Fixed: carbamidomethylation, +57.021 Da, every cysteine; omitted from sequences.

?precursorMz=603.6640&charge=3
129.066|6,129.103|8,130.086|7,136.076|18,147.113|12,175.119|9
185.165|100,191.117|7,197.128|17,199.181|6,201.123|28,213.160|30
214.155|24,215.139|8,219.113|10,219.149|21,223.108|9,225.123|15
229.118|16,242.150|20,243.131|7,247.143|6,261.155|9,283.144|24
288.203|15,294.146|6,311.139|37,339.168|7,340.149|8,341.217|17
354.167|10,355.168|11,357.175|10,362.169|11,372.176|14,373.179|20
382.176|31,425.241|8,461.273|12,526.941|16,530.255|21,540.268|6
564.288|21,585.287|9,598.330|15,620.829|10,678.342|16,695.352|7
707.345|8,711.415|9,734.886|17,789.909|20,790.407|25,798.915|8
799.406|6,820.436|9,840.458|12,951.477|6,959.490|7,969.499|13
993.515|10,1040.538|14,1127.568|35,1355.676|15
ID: VIQIDISAEELHNSIK (near certain, 99%)
Monoisotopic mass: 1807.9680 Da
Precursor error: +1.2 ppm
Bonds covered: 12 of 15
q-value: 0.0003
Species: Psylliodes chrysocephalus
Marked peaks: {"y1-H2O": 129.103, "y1-NH3": 130.086, "y1": 147.113, "a2": 185.165, "int IS": 201.123, "b2": 213.160, "int IQ-CO": 214.155, "int ID": 229.118, "int IQ": 242.150, "b3": 341.217, "int EEL-H2O": 354.167, "int QID": 357.175, "int EEL": 372.176, "y4": 461.273, "y10 2+": 564.288, "y5": 598.330, "y11 2+": 620.829, "y12 2+": 678.342, "y6": 711.415, "y13 2+": 734.886, "y14-H2O 2+": 789.909, "y14-NH3 2+": 790.407, "y14 2+": 798.915, "y7": 840.458, "y8": 969.499, "y9": 1040.538, "y10": 1127.568, "y12": 1355.676}

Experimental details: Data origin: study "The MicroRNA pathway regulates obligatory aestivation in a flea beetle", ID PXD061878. The biological source of the sample is Psylliodes chrysocephalus. Conditions of this sample: material: whole body, adult females (pool of 4). Digestion: trypsin. Precursors were fragmented using HCD; instrument: Q Exactive.